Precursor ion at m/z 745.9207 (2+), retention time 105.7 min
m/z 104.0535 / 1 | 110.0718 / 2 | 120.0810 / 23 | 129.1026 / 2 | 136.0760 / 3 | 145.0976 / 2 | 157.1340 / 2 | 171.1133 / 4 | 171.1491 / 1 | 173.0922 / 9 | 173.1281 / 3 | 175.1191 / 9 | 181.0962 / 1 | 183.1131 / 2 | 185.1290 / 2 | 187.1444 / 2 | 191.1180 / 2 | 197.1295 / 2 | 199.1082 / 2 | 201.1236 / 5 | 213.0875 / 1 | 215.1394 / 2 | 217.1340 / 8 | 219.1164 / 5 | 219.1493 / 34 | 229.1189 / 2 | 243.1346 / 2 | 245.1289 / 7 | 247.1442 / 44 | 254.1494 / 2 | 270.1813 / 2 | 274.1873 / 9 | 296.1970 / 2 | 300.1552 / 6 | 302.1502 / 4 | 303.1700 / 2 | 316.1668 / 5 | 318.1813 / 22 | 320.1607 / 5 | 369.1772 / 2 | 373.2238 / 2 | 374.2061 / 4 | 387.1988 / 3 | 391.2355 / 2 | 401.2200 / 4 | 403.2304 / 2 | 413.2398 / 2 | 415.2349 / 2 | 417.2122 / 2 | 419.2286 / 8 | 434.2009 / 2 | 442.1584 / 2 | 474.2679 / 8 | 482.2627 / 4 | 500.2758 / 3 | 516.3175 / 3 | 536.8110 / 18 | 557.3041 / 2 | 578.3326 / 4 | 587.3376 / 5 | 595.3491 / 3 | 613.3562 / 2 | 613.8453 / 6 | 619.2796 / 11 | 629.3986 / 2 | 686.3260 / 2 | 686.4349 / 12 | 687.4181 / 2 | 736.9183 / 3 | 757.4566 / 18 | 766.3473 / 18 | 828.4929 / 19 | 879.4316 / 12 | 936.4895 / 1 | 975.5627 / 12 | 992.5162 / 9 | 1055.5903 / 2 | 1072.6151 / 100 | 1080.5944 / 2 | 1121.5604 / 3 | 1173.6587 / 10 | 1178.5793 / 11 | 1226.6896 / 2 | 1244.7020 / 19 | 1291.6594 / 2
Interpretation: VFATPFAAGLLEVR, probability 99%
Chemical formula: C71H111N17O18
Theoretical neutral mass: 1489.8293 Da
Cleavages seen: 11 of 13
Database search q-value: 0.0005
Order taken from the database: V1-F2, A8-G9
Marked peaks: 120.0810: imm(F), 145.0976: AT-CO internal, 171.1133: GL internal, 173.0922: AT internal, 175.1191: y1, 181.0962: TP-H2O internal, 199.1082: TP internal, 201.1236: EV-CO internal, 215.1394: LE-CO internal, 217.1340: PF-CO internal, 219.1493: a2, 229.1189: EV internal, 243.1346: LE internal, 245.1289: PF internal, 247.1442: b2, 274.1873: y2, 302.1502: FAT-H2O internal, 316.1668: PFA internal, 318.1813: b3, 320.1607: FAT internal, 391.2355: a4, 401.2200: b4-H2O, 403.2304: y3, 413.2398: GLLE internal, 417.2122: FATP internal, 419.2286: b4, 516.3175: y4, 536.8110: y10++, 557.3041: PFAAGL internal, 578.3326: y11-H2O++, 587.3376: y11++, 613.8453: y12-H2O++, 629.3986: y5, 736.9183: prec-H2O++, 757.4566: y7, 828.4929: y8, 975.5627: y9, 1055.5903: y10-NH3, 1072.6151: y10, 1173.6587: y11, 1226.6896: y12-H2O, 1244.7020: y12

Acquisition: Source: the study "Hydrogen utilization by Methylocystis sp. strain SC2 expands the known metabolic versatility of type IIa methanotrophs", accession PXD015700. The analysed material came from Methylocystis hydrogenophila. The study tests whether the type IIa methanotroph Methylocystis sp. strain SC2 can use hydrogen together with methane to raise biomass and protein yield. Cultures were grown at different CH4/O2 ratios with or without added H2, and their proteomes were compared by label-free proteomics. The sample: strain: SC2; material: cells. The protease here was trypsin. Analysis was carried out on Q Exactive.